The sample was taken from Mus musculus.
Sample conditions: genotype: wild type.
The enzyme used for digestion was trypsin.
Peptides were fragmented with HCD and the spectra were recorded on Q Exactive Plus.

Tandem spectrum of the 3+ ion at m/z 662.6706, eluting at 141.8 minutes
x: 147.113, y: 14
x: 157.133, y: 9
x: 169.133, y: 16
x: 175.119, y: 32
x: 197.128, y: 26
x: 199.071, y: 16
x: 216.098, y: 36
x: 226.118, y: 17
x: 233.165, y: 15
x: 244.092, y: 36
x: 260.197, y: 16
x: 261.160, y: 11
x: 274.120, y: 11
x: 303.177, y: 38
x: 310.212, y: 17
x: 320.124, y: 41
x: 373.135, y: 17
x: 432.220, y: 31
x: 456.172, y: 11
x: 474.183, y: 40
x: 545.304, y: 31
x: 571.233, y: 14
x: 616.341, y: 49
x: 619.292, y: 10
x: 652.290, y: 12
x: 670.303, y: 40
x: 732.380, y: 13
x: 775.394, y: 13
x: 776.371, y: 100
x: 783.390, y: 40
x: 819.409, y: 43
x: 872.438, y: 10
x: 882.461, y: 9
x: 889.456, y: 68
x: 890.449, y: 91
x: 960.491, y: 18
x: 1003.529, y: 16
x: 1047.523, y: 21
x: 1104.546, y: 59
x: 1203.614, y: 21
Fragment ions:
- 175.119: y1 +R
- 303.177: y2 +Q
- 432.220: y3 +E
- 545.304: y4 +L
- 616.341: y5 +A
- 776.371: y6 +C[Carbamidomethyl]
- 889.456: y7 +L
- 960.491: y8 +A
- 1047.523: y9 +S
- 1104.546: y10 +G
- 1203.614: y11 +V
- 244.092: b2 +[Carbamidomethyl]-GE
- 373.135: b3 +E
- 474.183: b4 +T
- 571.233: b5 +P
- 670.303: b6 +V
- 783.390: b7 +I
- 882.461: b8 +V
- 456.172: b4-H2O
- 652.290: b6-H2O
- 216.098: a2
- 169.133: int(PV-CO)
- 197.128: int(PV)
- 274.120: int(LC[Carbamidomethyl])
- 310.212: int(PVI)
Interpretation: [Carbamidomethyl]-GEETPVIVGSALC[Carbamidomethyl]ALEQR (70%)